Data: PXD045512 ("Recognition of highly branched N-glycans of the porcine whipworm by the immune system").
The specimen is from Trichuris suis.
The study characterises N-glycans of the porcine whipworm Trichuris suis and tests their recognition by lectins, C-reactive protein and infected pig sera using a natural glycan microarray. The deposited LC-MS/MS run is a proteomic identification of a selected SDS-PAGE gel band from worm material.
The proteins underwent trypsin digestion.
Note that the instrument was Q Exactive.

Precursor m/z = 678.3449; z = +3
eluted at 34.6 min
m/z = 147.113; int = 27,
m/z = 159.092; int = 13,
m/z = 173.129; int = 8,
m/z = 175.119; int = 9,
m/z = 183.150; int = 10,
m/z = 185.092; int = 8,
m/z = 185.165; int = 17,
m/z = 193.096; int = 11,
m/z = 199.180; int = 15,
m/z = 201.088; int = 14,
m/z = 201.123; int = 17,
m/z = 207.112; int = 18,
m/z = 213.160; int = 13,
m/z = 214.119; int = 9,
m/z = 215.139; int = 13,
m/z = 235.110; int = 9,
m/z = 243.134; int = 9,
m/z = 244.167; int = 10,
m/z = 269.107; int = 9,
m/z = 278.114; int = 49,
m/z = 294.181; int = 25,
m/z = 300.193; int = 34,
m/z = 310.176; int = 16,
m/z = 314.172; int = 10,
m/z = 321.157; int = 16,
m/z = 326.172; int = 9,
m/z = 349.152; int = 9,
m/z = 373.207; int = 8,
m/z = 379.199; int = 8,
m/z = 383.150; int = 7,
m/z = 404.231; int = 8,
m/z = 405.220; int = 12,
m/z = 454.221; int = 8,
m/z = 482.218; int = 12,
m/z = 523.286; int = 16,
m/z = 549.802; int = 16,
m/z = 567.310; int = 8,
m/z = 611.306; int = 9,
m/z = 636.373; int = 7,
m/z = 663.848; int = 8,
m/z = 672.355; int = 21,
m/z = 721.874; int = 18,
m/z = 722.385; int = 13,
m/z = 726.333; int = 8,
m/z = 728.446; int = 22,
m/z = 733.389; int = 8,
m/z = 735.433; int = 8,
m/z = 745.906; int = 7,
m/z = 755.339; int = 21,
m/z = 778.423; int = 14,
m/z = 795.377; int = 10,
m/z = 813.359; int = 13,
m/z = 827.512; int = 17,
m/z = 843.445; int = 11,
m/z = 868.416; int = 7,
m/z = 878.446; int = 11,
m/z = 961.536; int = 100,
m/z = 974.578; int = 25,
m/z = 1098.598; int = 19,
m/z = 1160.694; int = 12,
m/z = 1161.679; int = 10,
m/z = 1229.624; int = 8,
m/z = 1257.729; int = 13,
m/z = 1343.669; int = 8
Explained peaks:
ion	m/z
y8	961.536
b3	278.114
y1	147.113
y2	294.181
y11++	672.355
y9	1098.598
y12++	721.874
internal-IV-CO	185.165
y4	523.286
y9++	549.802
y5-NH3++	310.176
a4	321.157
internal-AE	201.088
y13++	778.423
internal-LT	215.139
internal-IV	213.160
y3-NH3	405.220
internal-VNMH	482.218
y15++	878.446
internal-AEI	314.172
internal-VN	214.119
internal-MH	269.107
internal-EI	243.134
internal-PEV	326.172
b4	349.152
y11	1343.669
y10	1229.624
y6	735.433
y3-H2O	404.231
y5	636.373
internal-NMH	383.150
Possible sequences:
1. GGYAEIVNMHPEVLTQFK [99%]
Elemental formula: C92H141N23O27S
Precursor mass error: +2.0 ppm
Matched intensity: 56%
Bonds covered: 13 of 17
Species: Trichuris suis
Neutral mass: 2032.013 Da